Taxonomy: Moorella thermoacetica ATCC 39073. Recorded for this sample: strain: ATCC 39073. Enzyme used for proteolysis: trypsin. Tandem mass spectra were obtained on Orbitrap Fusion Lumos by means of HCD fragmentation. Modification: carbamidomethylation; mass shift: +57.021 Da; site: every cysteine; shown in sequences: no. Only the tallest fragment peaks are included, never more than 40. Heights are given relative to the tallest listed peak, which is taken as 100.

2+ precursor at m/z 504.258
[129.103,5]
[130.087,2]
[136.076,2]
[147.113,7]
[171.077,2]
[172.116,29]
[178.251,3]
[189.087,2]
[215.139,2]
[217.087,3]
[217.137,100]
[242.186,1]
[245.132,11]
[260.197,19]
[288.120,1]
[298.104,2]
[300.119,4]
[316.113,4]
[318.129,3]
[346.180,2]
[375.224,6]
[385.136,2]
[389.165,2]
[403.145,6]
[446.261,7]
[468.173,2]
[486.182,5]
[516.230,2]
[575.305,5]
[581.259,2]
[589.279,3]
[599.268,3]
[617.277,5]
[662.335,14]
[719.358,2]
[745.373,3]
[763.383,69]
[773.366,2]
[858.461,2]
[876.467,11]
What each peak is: [(147.11, "y1"), (260.20, "y2"), (375.22, "y3"), (446.26, "y4"), (575.31, "y5"), (662.34, "y6"), (763.38, "y7"), (876.47, "y8"), (245.13, "b2"), (346.18, "b3"), (129.10, "y1-H2O"), (130.09, "y1-NH3"), (242.19, "y2-H2O"), (745.37, "y7-H2O"), (858.46, "y8-H2O"), (217.14, "a2"), (171.08, "internal-TS-H2O"), (189.09, "internal-TS"), (215.14, "internal-IT"), (288.12, "internal-SEA"), (298.10, "internal-EAD-H2O"), (300.12, "internal-TSE-H2O"), (316.11, "internal-EAD"), (318.13, "internal-TSE"), (389.17, "internal-TSEA"), (403.15, "internal-SEAD")]
Possible peptides:
1. MITSEADIK (99%)
Formula: C42H74N10O16S; Explained intensity: 82%; Bond coverage: 8 of 8; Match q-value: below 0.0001; Precursor neutral mass: 1006.501 Da; Order not shown by the fragments: none